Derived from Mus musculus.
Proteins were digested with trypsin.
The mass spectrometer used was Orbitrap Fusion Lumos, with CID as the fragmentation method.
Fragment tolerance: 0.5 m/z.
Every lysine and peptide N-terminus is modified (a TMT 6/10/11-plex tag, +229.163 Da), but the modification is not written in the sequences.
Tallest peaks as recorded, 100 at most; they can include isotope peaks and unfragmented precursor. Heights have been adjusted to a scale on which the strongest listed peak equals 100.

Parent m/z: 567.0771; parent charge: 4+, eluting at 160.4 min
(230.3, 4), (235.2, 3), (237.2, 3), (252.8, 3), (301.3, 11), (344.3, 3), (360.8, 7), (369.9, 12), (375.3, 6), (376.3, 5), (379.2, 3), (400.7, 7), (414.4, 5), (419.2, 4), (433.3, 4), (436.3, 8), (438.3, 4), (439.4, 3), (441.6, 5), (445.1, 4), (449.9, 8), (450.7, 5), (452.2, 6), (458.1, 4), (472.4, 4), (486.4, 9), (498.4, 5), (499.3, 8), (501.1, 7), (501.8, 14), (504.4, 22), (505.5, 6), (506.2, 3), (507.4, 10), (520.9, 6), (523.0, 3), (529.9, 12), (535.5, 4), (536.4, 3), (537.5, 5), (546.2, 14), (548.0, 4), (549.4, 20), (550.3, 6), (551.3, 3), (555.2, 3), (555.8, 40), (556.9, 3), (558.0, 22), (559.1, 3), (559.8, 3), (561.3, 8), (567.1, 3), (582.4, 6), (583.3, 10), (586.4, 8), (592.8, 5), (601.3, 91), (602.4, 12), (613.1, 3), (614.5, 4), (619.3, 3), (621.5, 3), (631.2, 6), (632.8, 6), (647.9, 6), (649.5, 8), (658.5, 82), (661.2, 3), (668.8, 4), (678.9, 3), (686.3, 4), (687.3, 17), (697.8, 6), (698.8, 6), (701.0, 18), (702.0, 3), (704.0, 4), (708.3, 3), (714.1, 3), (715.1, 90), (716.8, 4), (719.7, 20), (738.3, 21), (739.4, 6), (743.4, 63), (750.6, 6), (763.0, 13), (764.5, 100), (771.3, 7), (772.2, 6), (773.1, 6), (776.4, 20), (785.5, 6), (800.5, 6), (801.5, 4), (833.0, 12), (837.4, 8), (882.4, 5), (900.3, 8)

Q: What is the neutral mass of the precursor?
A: By the relation M = (m/z − 1.00728) × 4, M is 2264.279 Da.

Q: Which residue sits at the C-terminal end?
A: The residue is arginine (R).

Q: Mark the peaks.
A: 301.3 -> y5^2; 369.9 -> y6^2; 375.3 -> y3; 486.4 -> b8^2 or y4-H2O; 504.4 -> y4 or y9^2; 529.9 -> b9^2; 555.8 -> b15^3; 583.3 -> y5-H2O; 586.4 -> b10^2; 601.3 -> y5; 602.4 -> y5 M+1; 649.5 -> b12-H2O^2; 658.5 -> b12^2; 715.1 -> b13^2; 738.3 -> y6; 739.4 -> y6 M+1; 764.5 -> b14^2; 776.4 -> y15^2; 833.0 -> b15^2; 837.4 -> y7

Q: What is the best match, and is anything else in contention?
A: RTGIGSGLSLSGIVHPELSR
ID confidence: 99%
Competing matches: none found